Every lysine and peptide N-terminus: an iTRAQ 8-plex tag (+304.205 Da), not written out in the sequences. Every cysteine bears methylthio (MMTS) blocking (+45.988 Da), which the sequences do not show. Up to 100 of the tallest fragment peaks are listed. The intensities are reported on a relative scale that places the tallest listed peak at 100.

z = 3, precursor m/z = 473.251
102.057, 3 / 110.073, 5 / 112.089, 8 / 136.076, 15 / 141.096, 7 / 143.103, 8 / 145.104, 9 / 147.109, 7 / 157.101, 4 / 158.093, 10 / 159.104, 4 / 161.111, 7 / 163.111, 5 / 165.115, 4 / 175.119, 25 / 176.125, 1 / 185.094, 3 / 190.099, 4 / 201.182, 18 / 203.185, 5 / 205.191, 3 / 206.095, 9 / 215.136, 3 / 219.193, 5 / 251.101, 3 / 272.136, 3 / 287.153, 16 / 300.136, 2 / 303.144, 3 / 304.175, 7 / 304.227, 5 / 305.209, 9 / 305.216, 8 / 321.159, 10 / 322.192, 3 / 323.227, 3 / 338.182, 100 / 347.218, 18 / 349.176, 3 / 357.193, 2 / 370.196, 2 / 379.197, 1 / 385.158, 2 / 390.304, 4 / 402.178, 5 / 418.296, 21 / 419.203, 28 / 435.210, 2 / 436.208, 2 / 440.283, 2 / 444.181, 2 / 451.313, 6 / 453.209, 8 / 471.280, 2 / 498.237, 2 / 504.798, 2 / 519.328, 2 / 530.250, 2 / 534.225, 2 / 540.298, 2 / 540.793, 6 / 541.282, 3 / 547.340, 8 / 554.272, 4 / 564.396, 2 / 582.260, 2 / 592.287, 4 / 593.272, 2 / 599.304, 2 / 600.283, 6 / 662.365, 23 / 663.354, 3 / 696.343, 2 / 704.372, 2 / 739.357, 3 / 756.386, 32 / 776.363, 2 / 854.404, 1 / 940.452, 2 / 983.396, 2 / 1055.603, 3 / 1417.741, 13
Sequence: LEDFRDYR (prob. 99%)
Mods: only the fixed ones | Formula: C56[13C]7H96N17[15N]O19 | Backbone bonds with an ion: 6 of 7 | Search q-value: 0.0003
Assignments: Imm-Y = 136.076, y1-NH3 = 158.093, y1 = 175.119, RD internal = 272.136, FR internal = 304.175, y2-NH3 = 321.159, y2 = 338.182, a1 = 390.304, b1 = 418.296, DFR internal = 419.203, y6^2 = 436.208, y3 = 453.209, b2 = 547.340, y4-NH3 = 592.287, b3 = 662.365, y5-NH3 = 739.357, y5 = 756.386, parent = 1417.741

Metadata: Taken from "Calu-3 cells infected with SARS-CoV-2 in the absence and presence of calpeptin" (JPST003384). In terms of species, the sample is from Homo sapiens. Cleavage enzyme: trypsin. Acquisition was done on TripleTOF 5600.